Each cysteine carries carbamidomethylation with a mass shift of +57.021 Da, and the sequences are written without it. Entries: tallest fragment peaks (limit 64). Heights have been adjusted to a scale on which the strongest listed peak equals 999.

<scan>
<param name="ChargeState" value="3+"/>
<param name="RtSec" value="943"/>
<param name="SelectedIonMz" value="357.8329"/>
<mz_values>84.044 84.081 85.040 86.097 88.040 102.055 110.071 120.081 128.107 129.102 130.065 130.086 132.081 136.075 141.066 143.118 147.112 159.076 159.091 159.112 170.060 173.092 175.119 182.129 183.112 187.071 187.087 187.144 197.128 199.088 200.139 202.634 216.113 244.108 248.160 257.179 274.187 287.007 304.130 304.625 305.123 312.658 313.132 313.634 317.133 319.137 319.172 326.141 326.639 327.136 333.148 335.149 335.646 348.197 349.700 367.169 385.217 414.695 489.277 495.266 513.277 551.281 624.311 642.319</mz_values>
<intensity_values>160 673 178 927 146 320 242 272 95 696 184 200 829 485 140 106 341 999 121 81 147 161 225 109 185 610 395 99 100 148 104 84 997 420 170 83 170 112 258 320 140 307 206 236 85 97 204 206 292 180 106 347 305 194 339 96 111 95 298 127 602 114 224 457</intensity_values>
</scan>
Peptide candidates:
  GWDAEGAHTK | almost certain, 99%
Mods: none
Mass error: -1.2 ppm
Backbone bonds with an ion: 6 of 9
Organism: Nasonia vitripennis
Measured neutral mass: 1070.477 Da
Residues whose order the peaks leave open: G1-W2, D3-A4, G6-A7
Fragment ions: 147.112 [y1 +K]; 248.160 [y2 +T]; 385.217 [y3 +H]; 513.277 [y5 +GA]; 642.319 [y6 +E]; 414.695 [y8²⁺ +DA]; 244.108 [b2 +GW]; 129.102 [y1-H2O]; 130.086 [y1-NH3]; 495.266 [y5-H2O]; 624.311 [y6-H2O]; 312.658 [y6-H2O²⁺]; 216.113 [a2]; 367.169 [int GAHT]; 84.044 [Imm-E-H2O]; 84.081 [Imm-K-NH3]; 88.040 [Imm-D]; 102.055 [Imm-E]; 110.071 [Imm-H]; 159.091 [Imm-W]

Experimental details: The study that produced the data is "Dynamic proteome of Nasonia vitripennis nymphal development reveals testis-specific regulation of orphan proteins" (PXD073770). The sample under study is from Nasonia vitripennis. enzyme=trypsin. Spectra from Q Exactive HF.